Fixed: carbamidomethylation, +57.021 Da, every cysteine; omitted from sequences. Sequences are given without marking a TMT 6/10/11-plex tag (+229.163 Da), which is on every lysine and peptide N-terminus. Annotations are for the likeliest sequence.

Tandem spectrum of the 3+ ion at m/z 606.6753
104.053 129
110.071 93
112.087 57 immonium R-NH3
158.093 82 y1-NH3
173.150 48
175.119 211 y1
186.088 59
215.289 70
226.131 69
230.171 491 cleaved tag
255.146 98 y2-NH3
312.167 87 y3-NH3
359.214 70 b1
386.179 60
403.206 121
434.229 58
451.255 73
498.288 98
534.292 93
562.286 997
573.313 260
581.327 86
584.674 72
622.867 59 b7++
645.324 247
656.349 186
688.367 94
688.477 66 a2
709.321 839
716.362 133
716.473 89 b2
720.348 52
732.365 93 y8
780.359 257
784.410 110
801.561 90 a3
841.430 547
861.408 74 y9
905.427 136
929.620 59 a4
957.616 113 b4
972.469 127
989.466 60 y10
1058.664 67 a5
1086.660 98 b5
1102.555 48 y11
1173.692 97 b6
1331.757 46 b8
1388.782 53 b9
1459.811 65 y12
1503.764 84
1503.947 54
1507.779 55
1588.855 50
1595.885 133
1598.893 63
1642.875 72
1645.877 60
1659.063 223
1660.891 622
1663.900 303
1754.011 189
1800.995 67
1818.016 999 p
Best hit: EKLQESASGTGPR
Confidence: 99%
Mass error: -0.4 ppm | Share of listed intensity explained: 32% | Bond coverage: 10 of 12 | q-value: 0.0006 | Protein's organism: Homo sapiens | Order not fixed by the main ion series: T10-P12

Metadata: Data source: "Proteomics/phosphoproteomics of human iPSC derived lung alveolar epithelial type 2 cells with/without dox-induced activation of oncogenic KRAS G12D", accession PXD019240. The sample analysed here came from Homo sapiens. Sample details: strain: iPSC line with NKX2-1 GFP and SFTPC tdTomato reporters; material: iPSC-derived alveolar epithelial type 2 cells; genotype: doxycycline-inducible KRAS G12D in AAVS1; extract: whole proteome; tmt mix: doxycycline vs vehicle. Cleaved with trypsin. Acquired on Q Exactive HF-X. These are deconvoluted peaks, so an ion of higher charge, the precursor included, can appear at its 1+ m/z.